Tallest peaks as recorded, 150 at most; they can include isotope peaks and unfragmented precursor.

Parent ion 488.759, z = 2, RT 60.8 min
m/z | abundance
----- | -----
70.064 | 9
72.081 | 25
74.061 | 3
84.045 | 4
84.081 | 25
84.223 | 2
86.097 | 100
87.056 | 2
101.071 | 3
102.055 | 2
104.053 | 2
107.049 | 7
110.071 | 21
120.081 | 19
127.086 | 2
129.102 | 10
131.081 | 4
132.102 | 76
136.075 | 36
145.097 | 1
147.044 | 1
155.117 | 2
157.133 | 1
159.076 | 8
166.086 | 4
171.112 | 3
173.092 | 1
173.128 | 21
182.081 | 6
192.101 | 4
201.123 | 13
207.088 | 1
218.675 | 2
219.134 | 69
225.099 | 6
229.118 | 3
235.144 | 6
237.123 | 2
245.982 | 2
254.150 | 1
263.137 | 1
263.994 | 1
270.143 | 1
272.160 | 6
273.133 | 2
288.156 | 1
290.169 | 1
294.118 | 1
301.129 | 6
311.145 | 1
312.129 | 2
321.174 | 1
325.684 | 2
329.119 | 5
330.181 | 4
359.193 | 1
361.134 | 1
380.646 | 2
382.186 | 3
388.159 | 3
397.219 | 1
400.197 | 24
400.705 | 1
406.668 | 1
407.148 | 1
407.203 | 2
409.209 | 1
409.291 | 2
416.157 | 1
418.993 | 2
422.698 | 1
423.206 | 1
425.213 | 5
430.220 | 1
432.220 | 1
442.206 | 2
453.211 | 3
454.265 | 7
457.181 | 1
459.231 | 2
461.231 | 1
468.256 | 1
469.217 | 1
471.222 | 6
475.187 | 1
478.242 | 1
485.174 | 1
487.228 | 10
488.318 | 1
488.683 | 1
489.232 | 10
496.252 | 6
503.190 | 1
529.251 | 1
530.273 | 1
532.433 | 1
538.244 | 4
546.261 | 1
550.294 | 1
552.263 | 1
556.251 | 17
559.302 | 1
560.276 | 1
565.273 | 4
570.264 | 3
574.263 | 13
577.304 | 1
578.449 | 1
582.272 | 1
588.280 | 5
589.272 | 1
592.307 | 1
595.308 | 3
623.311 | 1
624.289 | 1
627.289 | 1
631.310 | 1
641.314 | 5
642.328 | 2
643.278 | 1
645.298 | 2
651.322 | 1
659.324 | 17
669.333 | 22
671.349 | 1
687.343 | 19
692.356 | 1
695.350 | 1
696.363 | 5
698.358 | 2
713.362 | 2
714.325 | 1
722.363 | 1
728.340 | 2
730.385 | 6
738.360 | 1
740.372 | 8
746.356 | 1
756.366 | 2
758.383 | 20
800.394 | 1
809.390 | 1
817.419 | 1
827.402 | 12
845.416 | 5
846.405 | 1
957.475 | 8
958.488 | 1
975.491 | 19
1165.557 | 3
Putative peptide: VYHSSLASL, 98%
Modified residues: none
Formula: C44H69N11O14
Calculated monoisotopic mass: 975.5025 Da
Intensity explained: 62%
Bond coverage: 6 of 8
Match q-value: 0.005
Protein: BLOC-3 complex member HPS4 (HPS4, Q9NQG7)
Position in protein: 571-579
Protein's organism: Homo sapiens
Neutral mass: 975.503 Da
Order taken from the database: V1-Y2
Peak annotations: imm. L/I (86.097); y1 (132.102); y2 (219.134); imm. Y (136.075); imm. V (72.081); b3 (400.197); b6-18 (669.333); imm. H (110.071); b7 (758.383); b6 (687.343); b5-18 (556.251); y2-18 (201.123); b5 (574.263); b8-18 (827.402); internal AS (159.076); b7-18 (740.372); y3-18 (272.160); internal HS (225.099); a2 (235.144); a7 (730.385); internal YH (301.129); b8 (845.416); y7-18 (696.363); internal HSSL (425.213); internal AS-28 (131.081); internal YHS (388.159); b3-18 (382.186); internal HSS (312.129); internal YH-28 (273.133); a8 (817.419); y3 (290.169); b8^2 (423.206); b4-18 (469.217); y8-18^2 (430.220); internal SSLA (359.193); internal HS-18 (207.088); internal SSL-18 (270.143); internal HSS-18 (294.118); internal SSL (288.156); y6-18 (559.302); b2 (263.137)

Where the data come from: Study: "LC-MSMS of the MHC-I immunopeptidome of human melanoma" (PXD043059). The biological source of the sample is Homo sapiens. The sample: extract: MHC class I immunoprecipitated peptides. A protease was not used on the sample before the peptides were measured. Mass spectrometer used: orbitrap.